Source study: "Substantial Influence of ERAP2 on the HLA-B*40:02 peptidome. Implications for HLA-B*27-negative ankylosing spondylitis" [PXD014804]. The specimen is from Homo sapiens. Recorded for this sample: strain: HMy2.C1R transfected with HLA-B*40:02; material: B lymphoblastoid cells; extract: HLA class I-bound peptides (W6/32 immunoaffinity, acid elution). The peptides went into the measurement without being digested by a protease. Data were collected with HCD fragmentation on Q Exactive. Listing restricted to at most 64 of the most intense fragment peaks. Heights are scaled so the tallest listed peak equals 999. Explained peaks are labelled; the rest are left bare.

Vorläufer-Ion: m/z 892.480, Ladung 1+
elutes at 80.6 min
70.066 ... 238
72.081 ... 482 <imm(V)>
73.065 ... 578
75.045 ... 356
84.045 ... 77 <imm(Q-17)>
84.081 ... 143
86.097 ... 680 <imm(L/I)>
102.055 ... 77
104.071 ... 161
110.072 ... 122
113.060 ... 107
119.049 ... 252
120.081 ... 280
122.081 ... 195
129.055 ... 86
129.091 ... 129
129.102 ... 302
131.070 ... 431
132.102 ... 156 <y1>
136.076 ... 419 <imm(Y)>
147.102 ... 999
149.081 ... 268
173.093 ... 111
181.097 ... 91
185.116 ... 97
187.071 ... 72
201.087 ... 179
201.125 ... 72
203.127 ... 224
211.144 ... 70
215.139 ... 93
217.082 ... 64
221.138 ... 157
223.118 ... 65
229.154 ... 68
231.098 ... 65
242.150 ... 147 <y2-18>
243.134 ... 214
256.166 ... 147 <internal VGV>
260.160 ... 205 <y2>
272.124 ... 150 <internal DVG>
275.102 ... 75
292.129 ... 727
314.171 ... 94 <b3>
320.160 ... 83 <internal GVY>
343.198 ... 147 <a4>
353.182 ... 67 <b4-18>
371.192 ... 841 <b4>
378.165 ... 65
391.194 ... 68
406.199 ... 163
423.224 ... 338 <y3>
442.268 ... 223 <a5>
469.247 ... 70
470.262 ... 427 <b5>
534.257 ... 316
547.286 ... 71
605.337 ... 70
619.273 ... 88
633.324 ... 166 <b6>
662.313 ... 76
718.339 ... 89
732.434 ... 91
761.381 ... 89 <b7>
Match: VDVGVYQL
ID confidence: 99%
Other candidates: -
Share of listed intensity explained: 37%; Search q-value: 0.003; Protein: Charged multivesicular body protein 7 (CHMP7, Q8WUX9); Position in protein: 237-244; Taxon: Homo sapiens; Precursor neutral mass: 891.473 Da; Residues the ladder does not order: V1-V3